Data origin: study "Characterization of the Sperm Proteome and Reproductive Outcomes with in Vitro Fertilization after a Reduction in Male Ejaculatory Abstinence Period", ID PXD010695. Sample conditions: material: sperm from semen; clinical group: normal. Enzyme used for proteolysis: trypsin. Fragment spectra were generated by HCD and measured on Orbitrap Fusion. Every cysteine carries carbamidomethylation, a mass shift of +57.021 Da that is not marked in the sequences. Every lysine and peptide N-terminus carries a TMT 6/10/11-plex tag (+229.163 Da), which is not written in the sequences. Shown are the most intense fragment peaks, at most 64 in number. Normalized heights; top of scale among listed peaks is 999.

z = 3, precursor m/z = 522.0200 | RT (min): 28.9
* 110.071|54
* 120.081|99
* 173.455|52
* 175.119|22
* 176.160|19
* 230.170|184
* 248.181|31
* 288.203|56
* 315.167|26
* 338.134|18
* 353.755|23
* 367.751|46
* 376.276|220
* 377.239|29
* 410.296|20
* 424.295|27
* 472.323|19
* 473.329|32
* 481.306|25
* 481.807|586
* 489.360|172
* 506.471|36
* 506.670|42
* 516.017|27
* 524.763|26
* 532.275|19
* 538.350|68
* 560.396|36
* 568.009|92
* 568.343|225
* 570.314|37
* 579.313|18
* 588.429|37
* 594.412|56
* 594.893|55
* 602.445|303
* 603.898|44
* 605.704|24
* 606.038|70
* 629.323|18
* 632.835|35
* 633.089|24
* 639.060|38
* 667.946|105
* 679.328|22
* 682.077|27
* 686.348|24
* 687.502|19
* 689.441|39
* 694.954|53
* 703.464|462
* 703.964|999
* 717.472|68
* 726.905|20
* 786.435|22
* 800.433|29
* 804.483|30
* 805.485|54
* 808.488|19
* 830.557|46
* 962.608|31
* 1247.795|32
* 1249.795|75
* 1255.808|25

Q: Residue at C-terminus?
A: Residue: lysine (K).

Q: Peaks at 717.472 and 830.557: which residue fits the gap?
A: It works out to 113.085, which fits leucine or isoleucine (L/I) (residue mass 113.084).

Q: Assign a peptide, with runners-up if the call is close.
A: FKLDILK
Certainty: almost certain

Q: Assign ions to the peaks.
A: b4++ at 481.807; y3 at 602.445; y1 at 376.276; tag ion at 230.170; y2 at 489.360; imm. F at 120.081; b5++ at 538.350; y4 at 717.472; y6++ at 594.412; b6++ at 594.893; b2++ at 367.751; y5 at 830.557; b4 at 962.608; b1 at 377.239; b3++ at 424.295; prec-H2O+++ at 516.017

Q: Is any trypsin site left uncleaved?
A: 1: after K2.

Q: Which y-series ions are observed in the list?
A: y1, y2, y3, y4, y5 and y6.